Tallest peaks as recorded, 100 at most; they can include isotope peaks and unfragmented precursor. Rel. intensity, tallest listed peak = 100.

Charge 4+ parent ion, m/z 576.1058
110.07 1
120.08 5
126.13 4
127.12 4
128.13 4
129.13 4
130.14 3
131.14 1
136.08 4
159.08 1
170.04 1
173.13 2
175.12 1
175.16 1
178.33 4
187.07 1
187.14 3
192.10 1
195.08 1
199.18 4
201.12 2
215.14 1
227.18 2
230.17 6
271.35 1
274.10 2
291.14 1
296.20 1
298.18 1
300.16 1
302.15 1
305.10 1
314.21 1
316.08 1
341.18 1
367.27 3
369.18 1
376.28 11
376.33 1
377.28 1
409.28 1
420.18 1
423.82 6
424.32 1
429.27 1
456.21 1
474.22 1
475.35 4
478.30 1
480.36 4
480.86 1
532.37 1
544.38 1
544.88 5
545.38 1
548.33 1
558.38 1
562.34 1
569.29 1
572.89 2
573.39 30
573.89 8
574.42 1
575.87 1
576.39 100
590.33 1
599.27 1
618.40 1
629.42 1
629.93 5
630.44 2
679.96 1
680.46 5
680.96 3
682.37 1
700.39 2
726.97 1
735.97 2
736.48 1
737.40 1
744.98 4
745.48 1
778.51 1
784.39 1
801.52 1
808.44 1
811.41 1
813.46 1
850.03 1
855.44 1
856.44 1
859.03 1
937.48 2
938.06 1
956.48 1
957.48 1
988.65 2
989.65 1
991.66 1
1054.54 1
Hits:
  ILSISADIETIGEILK[+229.1629]K[+229.1629] (very strong, 99%)
PTMs: a TMT 6/10/11-plex tag on K16 and a TMT 6/10/11-plex tag on K17; Monoisotopic mass: 2300.3972 Da; Matched intensity: 48%; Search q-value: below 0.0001; Protein: Heterogeneous nuclear ribonucleoprotein K (HNRNPK, P61978); Residues: 87-103; Neutral mass: 2300.394 Da; Order not shown by the fragments: S5-A6
Ion assignments: 126.13 tag reporter, 127.12 tag reporter, 128.13 tag reporter, 129.13 tag reporter, 130.14 tag reporter, 131.14 tag reporter, 159.08 internal-SA, 173.13 internal-LS-CO, 187.07 internal-AD, 187.14 internal-TI-CO, 199.18 a2, 201.12 internal-LS, 215.14 internal-TI, 227.18 b2, 230.17 cleaved tag, 274.10 internal-SAD, 296.20 b3-H2O, 300.16 internal-ADI, 314.21 b3, 367.27 y2^2, 376.28 y1, 377.28 y1 iso1, 409.28 b4-H2O, 423.82 y3^2, 424.32 y3^2 iso1, 480.36 y4^2, 480.86 y4^2 iso1, 544.88 y5^2, 545.38 y5^2 iso1, 573.39 y6^2, 573.89 y6^2 iso1, 629.93 y7^2, 630.44 y7^2 iso1, 680.46 y8^2, 680.96 y8^2 iso1, 700.39 b7, 735.97 y9-H2O^2, 736.48 y9-H2O^2 iso1, 744.98 y9^2, 745.48 y9^2 iso1, 801.52 y10^2, 850.03 y11-H2O^2, 859.03 y11^2, 938.06 y13^2

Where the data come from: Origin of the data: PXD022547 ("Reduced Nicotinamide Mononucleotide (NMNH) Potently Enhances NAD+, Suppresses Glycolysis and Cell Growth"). The sample was prepared from Homo sapiens. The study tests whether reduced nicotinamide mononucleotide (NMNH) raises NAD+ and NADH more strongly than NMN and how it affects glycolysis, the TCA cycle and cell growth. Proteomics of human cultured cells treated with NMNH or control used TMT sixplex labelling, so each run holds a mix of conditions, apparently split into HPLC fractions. Recorded for this sample: material: cultured cells. Digestion of the proteins employed trypsin. Acquisition: HCD on Orbitrap Fusion Lumos.